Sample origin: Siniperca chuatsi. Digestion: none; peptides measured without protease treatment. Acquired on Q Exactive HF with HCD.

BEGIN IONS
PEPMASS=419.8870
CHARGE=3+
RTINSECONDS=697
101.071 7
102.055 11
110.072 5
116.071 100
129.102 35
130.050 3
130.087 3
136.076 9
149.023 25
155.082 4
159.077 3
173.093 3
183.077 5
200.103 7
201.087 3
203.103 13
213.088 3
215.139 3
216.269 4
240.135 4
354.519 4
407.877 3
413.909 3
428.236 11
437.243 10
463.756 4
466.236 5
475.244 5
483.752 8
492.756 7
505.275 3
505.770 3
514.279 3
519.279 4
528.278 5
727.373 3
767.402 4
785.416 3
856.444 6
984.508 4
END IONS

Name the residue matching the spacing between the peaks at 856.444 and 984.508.
The spacing comes out at 128.064. That corresponds to glutamine (Q), residue mass 128.059.

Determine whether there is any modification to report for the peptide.
No, none.

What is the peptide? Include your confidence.
EKERIEAQASP (0.99)

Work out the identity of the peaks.
y1 = 116.071 | y2 = 203.103 | b6 = 785.416 | b7 = 856.444 | b8 = 984.508 | b8++ = 492.756 | b9++ = 528.278 | b2-H2O = 240.135 | b6-H2O = 767.402 | b8-H2O++ = 483.752 | b9-H2O++ = 519.279 | a1 = 102.055 | int AS = 159.077 | int EA-CO = 173.093 | int EA-H2O = 183.077 | int AQ = 200.103 | int EA = 201.087 | Imm-Q = 101.071

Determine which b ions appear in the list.
b6, b7, b8 and b9.

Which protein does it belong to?
Fast skeletal muscle myosin heavy chain isoform 2 (G0YU49), residues 21 to 31; the same sequence is also encoded elsewhere (other genes: 3).

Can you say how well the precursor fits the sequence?
The error is +2.5 ppm relative to the theoretical m/z of 419.8860.

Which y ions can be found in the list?
y1 and y2.